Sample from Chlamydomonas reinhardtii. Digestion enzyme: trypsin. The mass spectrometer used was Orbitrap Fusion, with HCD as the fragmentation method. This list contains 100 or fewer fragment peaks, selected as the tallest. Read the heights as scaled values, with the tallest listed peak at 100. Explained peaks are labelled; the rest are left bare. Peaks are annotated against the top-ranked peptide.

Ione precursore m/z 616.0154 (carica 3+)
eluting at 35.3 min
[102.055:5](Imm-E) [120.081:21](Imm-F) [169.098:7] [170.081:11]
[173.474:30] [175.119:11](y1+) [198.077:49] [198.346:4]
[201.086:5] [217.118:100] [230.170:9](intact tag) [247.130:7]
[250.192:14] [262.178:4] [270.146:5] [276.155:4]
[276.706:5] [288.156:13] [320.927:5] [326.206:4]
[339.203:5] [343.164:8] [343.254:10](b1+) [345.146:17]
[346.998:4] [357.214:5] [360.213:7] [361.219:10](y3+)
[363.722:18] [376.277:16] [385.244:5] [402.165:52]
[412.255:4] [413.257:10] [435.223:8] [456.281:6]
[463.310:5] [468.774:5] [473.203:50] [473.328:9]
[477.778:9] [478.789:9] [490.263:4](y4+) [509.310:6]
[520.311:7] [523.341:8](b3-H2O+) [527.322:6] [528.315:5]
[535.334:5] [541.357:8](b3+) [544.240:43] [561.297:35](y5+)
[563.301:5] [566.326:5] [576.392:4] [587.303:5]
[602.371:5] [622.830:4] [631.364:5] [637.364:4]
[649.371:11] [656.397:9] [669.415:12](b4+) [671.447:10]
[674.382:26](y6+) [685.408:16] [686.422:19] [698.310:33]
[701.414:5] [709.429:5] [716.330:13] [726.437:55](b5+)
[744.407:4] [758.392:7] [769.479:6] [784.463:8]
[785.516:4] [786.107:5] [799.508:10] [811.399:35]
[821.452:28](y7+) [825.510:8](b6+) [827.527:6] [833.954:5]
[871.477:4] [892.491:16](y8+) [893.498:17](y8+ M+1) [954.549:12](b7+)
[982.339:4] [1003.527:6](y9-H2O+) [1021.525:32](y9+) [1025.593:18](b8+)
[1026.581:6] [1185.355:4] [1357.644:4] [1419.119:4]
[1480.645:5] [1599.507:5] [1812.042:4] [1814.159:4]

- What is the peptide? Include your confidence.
  1. [+229.1629]-LPTQGVEAFLAESVR: 0.99